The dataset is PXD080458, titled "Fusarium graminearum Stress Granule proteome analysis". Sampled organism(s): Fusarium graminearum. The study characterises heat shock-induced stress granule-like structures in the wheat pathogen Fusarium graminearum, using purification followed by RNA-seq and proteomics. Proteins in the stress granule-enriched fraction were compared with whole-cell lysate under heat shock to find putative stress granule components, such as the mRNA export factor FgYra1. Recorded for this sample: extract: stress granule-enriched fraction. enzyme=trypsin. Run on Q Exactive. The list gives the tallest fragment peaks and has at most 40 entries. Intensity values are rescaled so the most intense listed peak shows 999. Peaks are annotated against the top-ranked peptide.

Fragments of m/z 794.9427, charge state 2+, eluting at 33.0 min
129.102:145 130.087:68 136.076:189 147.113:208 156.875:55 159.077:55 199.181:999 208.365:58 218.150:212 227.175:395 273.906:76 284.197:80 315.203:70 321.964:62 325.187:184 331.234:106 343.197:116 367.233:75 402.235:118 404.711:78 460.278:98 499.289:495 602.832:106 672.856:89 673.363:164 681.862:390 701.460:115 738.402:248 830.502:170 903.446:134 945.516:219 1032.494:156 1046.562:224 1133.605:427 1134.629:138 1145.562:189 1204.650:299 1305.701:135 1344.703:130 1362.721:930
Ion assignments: 199.181: a2; 1362.721: y13; 1133.605: y10; 227.175: b2; 681.862: y13++; 1204.650: y11; 738.402: y14++; 1046.562: y9; 945.516: y8; 218.150: y2; 147.113: y1; 830.502: y7; 129.102: y1-H2O; 1305.701: y12; 1344.703: y13-H2O; 343.197: internal IGTA; 701.460: y6; 602.832: y11++; 331.234: y3; 460.278: y4; 672.856: y13-H2O++; 284.197: b3; 367.233: b4-H2O; 130.087: y1-NH3; 159.077: internal GT
Match: IIGTASTDEKLELAK [confident]
Modifications: none
Precursor error: -0.7 ppm
Bonds covered: 13 of 14
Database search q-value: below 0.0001
Neutral mass: 1587.871 Da
Residues whose order the peaks leave open: K10-L11